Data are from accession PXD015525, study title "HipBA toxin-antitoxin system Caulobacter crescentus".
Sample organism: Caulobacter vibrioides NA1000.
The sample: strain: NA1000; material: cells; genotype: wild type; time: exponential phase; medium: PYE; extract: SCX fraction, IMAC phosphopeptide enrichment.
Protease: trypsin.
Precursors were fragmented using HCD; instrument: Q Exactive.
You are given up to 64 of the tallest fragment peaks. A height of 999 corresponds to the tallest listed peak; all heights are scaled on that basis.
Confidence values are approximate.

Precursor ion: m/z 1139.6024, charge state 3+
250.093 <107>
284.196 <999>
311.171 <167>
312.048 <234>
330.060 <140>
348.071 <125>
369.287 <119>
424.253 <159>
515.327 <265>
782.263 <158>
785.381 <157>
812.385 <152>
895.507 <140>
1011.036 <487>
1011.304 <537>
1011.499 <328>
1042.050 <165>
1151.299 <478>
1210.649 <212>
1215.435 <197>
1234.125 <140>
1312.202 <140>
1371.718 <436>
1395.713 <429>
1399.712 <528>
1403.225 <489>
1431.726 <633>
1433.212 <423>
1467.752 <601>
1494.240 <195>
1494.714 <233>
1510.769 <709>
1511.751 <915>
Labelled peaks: 515.327 y5; 895.507 y9; 1210.649 y12; 1395.713 y14; 1403.225 y26++; 1431.726 y27++; 1510.769 y29++; 284.196 b3
Likeliest peptide: AVLLSAGPEIEEFAIRLPDGQPM[+15.9949]APAPDVAVAR [0.90]
Monoisotopic mass: 3415.7810 Da; Observed mass: 3415.785 Da; Order taken from the database: A1-L3, S5-A6, P8-D19, G20-Q21, P22-A24, P25-D28, V29-R33